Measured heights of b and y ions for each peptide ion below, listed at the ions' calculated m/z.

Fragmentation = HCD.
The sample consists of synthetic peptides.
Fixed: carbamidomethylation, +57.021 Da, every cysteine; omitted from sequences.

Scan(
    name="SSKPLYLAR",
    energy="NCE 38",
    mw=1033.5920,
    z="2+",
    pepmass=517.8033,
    ions={175.071: (1, "b2"), 175.119: (30, "y1"), 246.156: (3, "y2"), 359.240: (3, "y3"), 366.724: (3, "y6(2+)"), 430.771: (2, "y7(2+)"), 522.303: (16, "y4"), 635.388: (12, "y5"), 732.440: (100, "y6"), 860.535: (3, "y7")}
)

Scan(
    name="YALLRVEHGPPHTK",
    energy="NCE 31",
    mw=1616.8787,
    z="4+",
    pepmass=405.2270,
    ions={147.113: (46, "y1"), 248.160: (49, "y2"), 290.166: (19, "y5(2+)"), 318.677: (12, "y6(2+)"), 385.219: (19, "y3"), 387.206: (18, "y7(2+)"), 424.239: (5, "y11(3+)"), 461.933: (38, "y12(3+)"), 482.272: (57, "y4"), 485.612: (50, "y13(3+)"), 491.777: (4, "b8(2+)"), 520.288: (13, "b9(2+)"), 568.814: (17, "b10(2+)"), 579.325: (56, "y5"), 635.854: (42, "y11(2+)"), 636.346: (100, "y6"), 692.396: (24, "y12(2+)"), 845.488: (4, "b7")}
)

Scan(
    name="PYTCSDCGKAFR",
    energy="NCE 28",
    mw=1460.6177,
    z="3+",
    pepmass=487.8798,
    ions={175.119: (4, "y1"), 261.123: (17, "b2"), 289.674: (2, "y5(2+)"), 322.187: (3, "y2"), 362.171: (4, "b3"), 369.689: (18, "y6(2+)"), 393.224: (12, "y3"), 427.203: (1, "y7(2+)"), 470.719: (8, "y8(2+)"), 521.319: (3, "y4"), 522.202: (1, "b4"), 550.734: (30, "y9(2+)"), 578.341: (8, "y5"), 601.258: (100, "y10(2+)"), 682.790: (58, "y11(2+)"), 724.261: (5, "b6"), 738.372: (7, "y6"), 853.398: (5, "y7"), 940.431: (15, "y8"), 1100.461: (5, "y9")}
)

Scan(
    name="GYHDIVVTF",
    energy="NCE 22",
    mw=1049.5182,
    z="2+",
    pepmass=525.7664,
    ions={166.086: (59, "y1"), 267.134: (100, "y2"), 358.151: (1, "b3"), 366.202: (7, "y3"), 392.703: (4, "b7(2+)"), 443.227: (21, "b8(2+)"), 473.178: (2, "b4"), 586.262: (11, "b5"), 685.330: (36, "b6"), 784.399: (88, "b7"), 885.446: (40, "b8")}
)

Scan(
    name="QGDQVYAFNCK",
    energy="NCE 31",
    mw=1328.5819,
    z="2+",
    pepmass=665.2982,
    ions={147.113: (8, "y1"), 186.087: (7, "b2"), 301.114: (39, "b3"), 307.143: (30, "y2"), 421.186: (30, "y3"), 429.173: (8, "b4"), 528.241: (3, "b5"), 568.255: (42, "y4"), 639.292: (58, "y5"), 802.355: (100, "y6"), 901.424: (28, "y7"), 1029.482: (7, "y8"), 1144.509: (8, "y9"), 1201.531: (10, "y10")}
)

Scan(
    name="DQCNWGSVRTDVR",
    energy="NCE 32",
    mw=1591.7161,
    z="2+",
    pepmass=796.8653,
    ions={175.119: (12, "y1"), 244.093: (4, "b2"), 274.187: (100, "y2"), 404.123: (2, "b3"), 490.262: (1, "y4"), 518.166: (2, "b4"), 538.286: (1, "y9(2+)"), 595.307: (1, "y10(2+)"), 675.323: (2, "y11(2+)"), 739.352: (29, "y12(2+)"), 1204.516: (11, "b10"), 1319.543: (66, "b11"), 1418.612: (2, "b12")}
)

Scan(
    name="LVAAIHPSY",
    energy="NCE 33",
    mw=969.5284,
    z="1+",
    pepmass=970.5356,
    ions={213.160: (9, "b2"), 269.113: (4, "y2"), 284.197: (30, "b3"), 355.234: (100, "b4"), 366.166: (34, "y3"), 468.318: (36, "b5"), 503.225: (38, "y4"), 605.377: (87, "b6"), 616.309: (4, "y5"), 687.346: (5, "y6"), 702.430: (4, "b7"), 758.383: (6, "y7"), 789.462: (3, "b8")}
)

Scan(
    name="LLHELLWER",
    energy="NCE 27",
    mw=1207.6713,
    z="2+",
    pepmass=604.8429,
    ions={175.119: (3, "y1"), 227.175: (2, "b2"), 304.162: (1, "y2"), 364.234: (12, "b3"), 490.241: (6, "y3"), 491.759: (100, "y7(2+)"), 493.277: (6, "b4"), 548.301: (12, "y8(2+)"), 603.325: (8, "y4"), 606.361: (4, "b5"), 716.409: (13, "y5"), 719.445: (2, "b6"), 845.452: (19, "y6"), 982.510: (10, "y7")}
)